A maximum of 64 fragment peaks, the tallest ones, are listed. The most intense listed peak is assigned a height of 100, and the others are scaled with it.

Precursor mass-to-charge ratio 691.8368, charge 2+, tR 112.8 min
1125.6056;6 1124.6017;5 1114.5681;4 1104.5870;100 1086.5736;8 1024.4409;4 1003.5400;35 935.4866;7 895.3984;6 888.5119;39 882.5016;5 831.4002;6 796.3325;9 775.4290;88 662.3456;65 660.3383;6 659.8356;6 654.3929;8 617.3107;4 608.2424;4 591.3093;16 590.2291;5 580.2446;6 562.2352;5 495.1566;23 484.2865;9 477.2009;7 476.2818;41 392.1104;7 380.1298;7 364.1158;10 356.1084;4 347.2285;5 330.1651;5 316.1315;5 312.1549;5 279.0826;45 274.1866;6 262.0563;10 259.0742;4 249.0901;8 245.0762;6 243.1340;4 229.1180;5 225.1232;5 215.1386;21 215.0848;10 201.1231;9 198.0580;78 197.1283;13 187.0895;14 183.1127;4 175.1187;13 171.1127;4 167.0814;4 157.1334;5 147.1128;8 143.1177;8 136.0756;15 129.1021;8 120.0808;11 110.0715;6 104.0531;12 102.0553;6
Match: MM(ox)TDIIADSLTR (leaning, 80%); alternatively M(ox)MTDIIADSLTR (doubtful, 20%)
Observed mass: 1381.659 Da
Matched peaks for the leading candidate:
mz,ion
175.1187,y1
476.2818,y4
591.3093,y5
662.3456,y6
775.4290,y7
888.5119,y8
1003.5400,y9
1104.5870,y10
279.0826,b2
380.1298,b3
495.1566,b4
608.2424,b5
1086.5736,y10-H2O
617.3107,y11-H2O++
215.0848,b2-CH4SO
316.1315,b3-CH4SO
590.2291,b5-H2O
580.2446,a5
659.8356,precursor-CH4SO++
183.1127,int(SL-H2O)
197.1283,int(LT-H2O)
201.1231,int(SL)
215.1386,int(LT)
229.1180,int(DI)
249.0901,int(M(ox)T)
312.1549,int(TDI-H2O)
330.1651,int(TDI)
364.1158,int(M(ox)TD)
477.2009,int(M(ox)TDI)
104.0531,Imm-M
660.3383,precursor-CH4SO++ iso1

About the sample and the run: Conditions of this sample: organism: microbial mat metagenome (Epsilon- and Gammaproteobacteria); material: filamentous microbial biofilm; setting: shallow-water marine gas vent, about 3 m depth; extract: total protein, Laemmli buffer and urea, in-gel trypsin digest; method: label-free nanoLC-MS/MS, C18, Q Exactive HF, data-dependent acquisition. The peptides result from digestion with trypsin.